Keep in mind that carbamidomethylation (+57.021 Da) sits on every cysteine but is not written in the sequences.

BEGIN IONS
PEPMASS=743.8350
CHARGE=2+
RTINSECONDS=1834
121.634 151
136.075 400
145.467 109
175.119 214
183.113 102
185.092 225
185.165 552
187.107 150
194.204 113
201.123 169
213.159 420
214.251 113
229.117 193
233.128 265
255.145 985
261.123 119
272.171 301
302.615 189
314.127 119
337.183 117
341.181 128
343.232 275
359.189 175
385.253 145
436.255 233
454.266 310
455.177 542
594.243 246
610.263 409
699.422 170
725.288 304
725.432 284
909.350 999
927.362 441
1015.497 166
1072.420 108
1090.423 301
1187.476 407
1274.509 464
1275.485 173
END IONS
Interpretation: LVSPYW(+15.99)DCTSSR
Posterior probability: 90%
Chemical formula: C64H95N17O22S | Theoretical neutral mass: 1485.6558 Da | Error: -0.3 ppm | Share of listed intensity explained: 58%
Assignments:
136.075,Y immonium
175.119,y1
185.092,int(SP)
185.165,a2
187.107,int(VS)
213.159,b2
233.128,int(PY-28)
261.123,int(PY)
455.177,y7-18^2
594.243,y9^2
610.263,y5
725.288,y6
909.350,y7-18
927.362,y7
1072.420,y8-18
1090.423,y8
1187.476,y9
1274.509,y10

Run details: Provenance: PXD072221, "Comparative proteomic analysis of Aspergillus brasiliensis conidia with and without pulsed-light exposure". Species: Aspergillus brasiliensis CBS 101740. Conditions of this sample: strain: CBS 101740; material: conidia; treatment: untreated control; dose: 0 J/cm2. Cleavage enzyme: trypsin. The mass spectrometer used for acquisition was Q Exactive HF.